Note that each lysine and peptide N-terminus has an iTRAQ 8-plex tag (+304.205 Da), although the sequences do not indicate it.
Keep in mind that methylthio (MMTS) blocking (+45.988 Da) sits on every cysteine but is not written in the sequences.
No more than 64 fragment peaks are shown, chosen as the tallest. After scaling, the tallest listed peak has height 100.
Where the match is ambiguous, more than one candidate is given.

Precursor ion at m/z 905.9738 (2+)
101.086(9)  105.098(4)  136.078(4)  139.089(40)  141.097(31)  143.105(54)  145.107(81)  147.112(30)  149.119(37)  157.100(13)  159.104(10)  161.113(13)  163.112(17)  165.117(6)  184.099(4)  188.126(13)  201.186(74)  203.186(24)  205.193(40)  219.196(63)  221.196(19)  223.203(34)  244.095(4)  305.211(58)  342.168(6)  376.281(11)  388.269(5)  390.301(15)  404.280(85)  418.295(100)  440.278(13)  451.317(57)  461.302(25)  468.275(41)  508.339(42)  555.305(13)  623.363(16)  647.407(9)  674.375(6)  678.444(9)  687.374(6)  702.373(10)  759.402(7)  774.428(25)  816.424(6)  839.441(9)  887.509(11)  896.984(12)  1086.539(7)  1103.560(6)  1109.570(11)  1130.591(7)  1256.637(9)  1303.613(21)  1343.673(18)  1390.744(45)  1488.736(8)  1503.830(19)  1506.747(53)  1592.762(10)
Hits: {"YSFGGGVTDDGK": 0.99}
Molecular formula: C66[13C]14H123N19[15N]2O26
Precursor mass error: -1.5 ppm
Matched intensity: 24%
Neutral mass: 1809.933 Da
Order not shown by the fragments: G6-V7, T8-D9
Annotated peaks:
mz,ion
305.211,whole tag
451.317,y1
508.339,y2
468.275,b1
1303.613,b10
1343.673,y11
623.363,y3
555.305,b2
440.278,a1
1109.570,y9
702.373,b3
839.441,y5
1256.637,y10
759.402,b4
816.424,b5
674.375,a3
136.078,Y immonium

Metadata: Species listed for the study: Lupinus albus and Lupinus mutabilis. Recorded for this sample: material: embryonic axes; time: 96 h in vitro culture; medium: Heller medium. Protease used: trypsin. Spectrometer: Q Exactive.